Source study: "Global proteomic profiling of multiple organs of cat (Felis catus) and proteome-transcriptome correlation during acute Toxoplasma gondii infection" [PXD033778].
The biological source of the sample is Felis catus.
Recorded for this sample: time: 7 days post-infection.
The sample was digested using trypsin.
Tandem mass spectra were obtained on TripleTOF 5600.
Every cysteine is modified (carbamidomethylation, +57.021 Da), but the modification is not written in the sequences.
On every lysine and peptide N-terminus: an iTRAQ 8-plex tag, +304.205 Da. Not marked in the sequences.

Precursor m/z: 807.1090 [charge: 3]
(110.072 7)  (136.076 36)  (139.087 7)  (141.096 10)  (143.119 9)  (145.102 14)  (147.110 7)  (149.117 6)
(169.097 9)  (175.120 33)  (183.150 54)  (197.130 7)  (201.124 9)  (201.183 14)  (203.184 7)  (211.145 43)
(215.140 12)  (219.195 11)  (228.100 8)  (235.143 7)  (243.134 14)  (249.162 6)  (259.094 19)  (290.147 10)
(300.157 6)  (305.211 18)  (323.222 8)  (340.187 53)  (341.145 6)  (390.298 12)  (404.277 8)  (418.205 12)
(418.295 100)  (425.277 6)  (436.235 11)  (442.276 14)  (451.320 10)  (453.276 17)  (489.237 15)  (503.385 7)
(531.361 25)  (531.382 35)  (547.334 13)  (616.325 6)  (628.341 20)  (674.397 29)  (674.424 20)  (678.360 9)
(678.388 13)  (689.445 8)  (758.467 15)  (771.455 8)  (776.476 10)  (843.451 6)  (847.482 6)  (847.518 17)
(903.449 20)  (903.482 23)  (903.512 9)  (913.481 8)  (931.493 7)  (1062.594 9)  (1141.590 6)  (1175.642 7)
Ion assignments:
y1	175.120
y3	436.235
y8	903.482
b1	418.295
b2	547.334
b3	678.388
b7	1062.594
b8	1175.642
b6-H2O	931.493
a1	390.298
int. LAD	300.157
Top candidate: LEMPSSLLLEVPALADFNR, probable
PTMs: only the fixed ones; Molecular formula: C102[13C]7H179N26[15N]O32S; Monoisotopic mass: 2418.3135 Da; Error: -3.5 ppm; Backbone bonds with an ion: 8 of 18; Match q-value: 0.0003; Organism: Felis catus; Precursor neutral mass: 2418.305 Da; Residues the ladder does not order: P4-L7, L9-V11, P12-D16, F17-N18